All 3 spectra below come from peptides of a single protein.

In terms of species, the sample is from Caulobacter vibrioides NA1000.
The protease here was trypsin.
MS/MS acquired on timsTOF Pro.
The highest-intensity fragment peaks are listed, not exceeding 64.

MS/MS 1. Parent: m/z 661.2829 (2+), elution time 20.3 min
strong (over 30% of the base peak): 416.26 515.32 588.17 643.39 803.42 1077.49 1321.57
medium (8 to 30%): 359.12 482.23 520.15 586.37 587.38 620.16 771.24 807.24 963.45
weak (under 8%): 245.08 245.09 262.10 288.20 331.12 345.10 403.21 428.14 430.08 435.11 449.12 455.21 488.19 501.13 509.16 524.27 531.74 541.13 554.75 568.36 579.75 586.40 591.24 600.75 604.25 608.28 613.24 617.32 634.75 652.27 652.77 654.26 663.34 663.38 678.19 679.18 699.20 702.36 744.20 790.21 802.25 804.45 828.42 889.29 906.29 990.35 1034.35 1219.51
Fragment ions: 416.26 is y3 +QIR; 515.32 is y4 +V; 586.37 is y5 +A; 643.39 is y6 +G; 803.42 is y7 +C[Carbamidomethyl]; 963.45 is y8 +C[Carbamidomethyl]; 482.23 is y8^2; 1077.49 is y9 +N; 245.08 is b2 +DE; 359.12 is b3 +N; 679.18 is b5 +C[Carbamidomethyl]C[Carbamidomethyl]; 807.24 is b7 +GA; 906.29 is b8 +V; 1034.35 is b9 +Q; 790.21 is b7-NH3; 889.29 is b8-NH3; 331.12 is a3; 652.27 is prec-H2O^2; 652.77 is prec-NH3^2; 435.11 is internal-NC[Carbamidomethyl]C[Carbamidomethyl]; 449.12 is internal-C[Carbamidomethyl]C[Carbamidomethyl]GA
Peptide candidates:
1) DENC[Carbamidomethyl]C[Carbamidomethyl]GAVQIR: secure

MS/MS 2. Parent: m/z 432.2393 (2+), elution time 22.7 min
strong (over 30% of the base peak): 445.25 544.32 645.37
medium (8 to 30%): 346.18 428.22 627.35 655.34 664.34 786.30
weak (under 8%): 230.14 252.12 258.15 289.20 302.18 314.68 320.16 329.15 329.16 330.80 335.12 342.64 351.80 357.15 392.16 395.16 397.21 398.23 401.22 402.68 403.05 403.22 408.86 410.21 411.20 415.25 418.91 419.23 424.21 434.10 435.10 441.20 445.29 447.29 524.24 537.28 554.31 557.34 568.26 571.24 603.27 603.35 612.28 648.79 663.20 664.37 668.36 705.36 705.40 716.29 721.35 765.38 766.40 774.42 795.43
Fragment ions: 346.18 is y3 +NGR; 445.25 is y4 +V; 544.32 is y5 +V; 645.37 is y6 +T; 320.16 is b3 +AFT; 419.23 is b4 +V; 329.15 is y3-NH3; 428.22 is y4-NH3; 627.35 is y6-H2O; 774.42 is y7-H2O; 401.22 is b4-H2O
Peptide candidates:
1) AFTVVNGR: secure

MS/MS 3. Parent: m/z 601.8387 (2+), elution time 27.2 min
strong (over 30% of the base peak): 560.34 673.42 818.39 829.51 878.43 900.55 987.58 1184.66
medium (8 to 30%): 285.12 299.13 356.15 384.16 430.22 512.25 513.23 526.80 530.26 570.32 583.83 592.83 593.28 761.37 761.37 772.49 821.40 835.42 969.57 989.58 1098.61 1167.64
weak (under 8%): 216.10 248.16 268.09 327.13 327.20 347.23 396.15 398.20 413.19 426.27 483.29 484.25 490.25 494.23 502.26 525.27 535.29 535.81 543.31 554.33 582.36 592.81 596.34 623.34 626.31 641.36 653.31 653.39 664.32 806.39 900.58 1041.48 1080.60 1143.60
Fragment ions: 248.16 is y2 +TK; 347.23 is y3 +V; 560.34 is y5 +NV; 673.42 is y6 +I; 772.49 is y7 +V; 829.51 is y8 +G; 900.55 is y9 +A; 987.58 is y10 +S; 216.10 is b2 +NT; 530.26 is b6; 543.31 is y5-NH3; 969.57 is y10-H2O; 535.81 is y11-H2O^2; 285.12 is b3-H2O; 356.15 is b4-H2O; 512.25 is b6-H2O; 513.23 is b6-NH3; 626.31 is b7-NH3; 502.26 is a6; 592.83 is prec-H2O^2
Peptide candidates:
1) NTSAGVINVVTK: secure

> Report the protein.
TonB-dependent receptor (CCNA_03444, A0A0H3CDA5).

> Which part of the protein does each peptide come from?
NTSAGVINVVTK (152-163), DENCCGAVQIR (259-269), AFTVVNGR (757-764).

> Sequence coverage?
31/837 residues (4%).